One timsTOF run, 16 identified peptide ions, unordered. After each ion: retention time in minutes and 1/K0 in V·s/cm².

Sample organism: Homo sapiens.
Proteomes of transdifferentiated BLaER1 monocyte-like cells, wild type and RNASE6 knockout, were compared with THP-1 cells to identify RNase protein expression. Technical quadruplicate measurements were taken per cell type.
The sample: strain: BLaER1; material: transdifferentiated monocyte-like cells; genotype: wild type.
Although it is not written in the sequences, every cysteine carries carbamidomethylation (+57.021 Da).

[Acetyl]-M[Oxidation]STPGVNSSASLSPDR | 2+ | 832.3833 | 48.1 min | 1.042
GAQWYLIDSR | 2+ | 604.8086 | 60.2 min | 0.907
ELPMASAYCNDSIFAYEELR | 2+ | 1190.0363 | 83.8 min | 1.259
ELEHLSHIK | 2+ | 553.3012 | 9.9 min | 0.881
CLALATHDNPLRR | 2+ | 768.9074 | 28.2 min | 1.062
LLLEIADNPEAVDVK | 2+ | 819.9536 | 73.0 min | 1.068
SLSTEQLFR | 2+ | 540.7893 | 47.2 min | 0.866
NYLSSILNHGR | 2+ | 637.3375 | 52.7 min | 0.934
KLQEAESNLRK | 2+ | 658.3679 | 6.8 min | 0.956
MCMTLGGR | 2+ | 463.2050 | 25.5 min | 0.793
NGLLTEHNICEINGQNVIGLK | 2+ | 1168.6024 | 68.7 min | 1.259
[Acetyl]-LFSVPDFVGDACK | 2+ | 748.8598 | 89.1 min | 0.986
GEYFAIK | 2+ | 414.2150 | 33.5 min | 0.771
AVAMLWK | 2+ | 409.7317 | 45.6 min | 0.727
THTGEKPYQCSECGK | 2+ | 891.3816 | 4.2 min | 1.055
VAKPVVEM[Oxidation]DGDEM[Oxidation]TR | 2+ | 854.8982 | 10.4 min | 1.059